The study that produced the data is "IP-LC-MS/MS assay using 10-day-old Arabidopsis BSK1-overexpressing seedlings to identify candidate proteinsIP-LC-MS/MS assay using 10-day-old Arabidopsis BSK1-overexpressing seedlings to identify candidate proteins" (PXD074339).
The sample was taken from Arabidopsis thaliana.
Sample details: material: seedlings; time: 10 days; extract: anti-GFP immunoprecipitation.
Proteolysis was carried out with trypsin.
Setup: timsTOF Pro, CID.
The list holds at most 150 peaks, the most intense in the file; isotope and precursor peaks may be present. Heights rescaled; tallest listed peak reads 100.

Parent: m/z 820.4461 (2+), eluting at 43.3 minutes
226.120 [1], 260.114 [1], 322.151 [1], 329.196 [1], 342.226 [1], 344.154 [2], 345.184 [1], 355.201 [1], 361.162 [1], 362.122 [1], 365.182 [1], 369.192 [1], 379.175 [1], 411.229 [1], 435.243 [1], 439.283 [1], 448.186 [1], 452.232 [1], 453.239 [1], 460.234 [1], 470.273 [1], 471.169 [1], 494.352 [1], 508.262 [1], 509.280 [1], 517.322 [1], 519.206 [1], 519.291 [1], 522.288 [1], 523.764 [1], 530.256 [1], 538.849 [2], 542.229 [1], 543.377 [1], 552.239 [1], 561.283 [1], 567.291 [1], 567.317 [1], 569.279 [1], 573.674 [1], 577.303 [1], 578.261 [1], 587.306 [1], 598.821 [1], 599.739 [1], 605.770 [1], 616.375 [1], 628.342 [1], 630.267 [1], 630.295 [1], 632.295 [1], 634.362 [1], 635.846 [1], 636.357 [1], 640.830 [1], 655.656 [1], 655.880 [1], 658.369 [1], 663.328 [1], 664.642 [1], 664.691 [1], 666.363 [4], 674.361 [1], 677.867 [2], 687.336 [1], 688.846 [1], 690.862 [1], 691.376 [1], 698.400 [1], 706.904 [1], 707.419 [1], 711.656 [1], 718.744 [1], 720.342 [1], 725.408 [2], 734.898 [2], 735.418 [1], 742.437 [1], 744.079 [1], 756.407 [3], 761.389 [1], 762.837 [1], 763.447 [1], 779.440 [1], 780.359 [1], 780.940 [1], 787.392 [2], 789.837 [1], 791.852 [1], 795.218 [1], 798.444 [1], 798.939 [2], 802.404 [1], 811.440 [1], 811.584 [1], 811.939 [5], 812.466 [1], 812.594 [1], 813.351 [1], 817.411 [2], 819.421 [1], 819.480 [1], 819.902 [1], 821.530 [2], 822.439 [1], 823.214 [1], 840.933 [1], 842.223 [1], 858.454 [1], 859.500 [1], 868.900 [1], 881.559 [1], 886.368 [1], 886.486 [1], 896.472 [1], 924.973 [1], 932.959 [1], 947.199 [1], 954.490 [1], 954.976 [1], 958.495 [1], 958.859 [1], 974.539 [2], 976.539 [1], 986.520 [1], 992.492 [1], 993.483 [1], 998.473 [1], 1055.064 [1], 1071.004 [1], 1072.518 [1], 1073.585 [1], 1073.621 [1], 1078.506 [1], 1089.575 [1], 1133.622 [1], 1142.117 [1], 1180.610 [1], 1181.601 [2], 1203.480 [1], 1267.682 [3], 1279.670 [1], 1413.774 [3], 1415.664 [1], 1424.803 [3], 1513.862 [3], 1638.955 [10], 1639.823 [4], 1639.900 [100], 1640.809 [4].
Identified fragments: b4-H2O+ 355.201, y5+ 519.291, b5+ 567.291, b6+ 666.363, b13-NH3++ 674.361, y12++ 677.867, y13-H2O++ 725.408, p-H2O++ 811.440, p-NH3++ 811.939, y8+ 859.500, y9+ 974.539, y10+ 1073.585, y11+ 1267.682
Assignment: TALSH(cam)VDNLISGVTR (tentative, 40%) or none of these (tentative, 60%)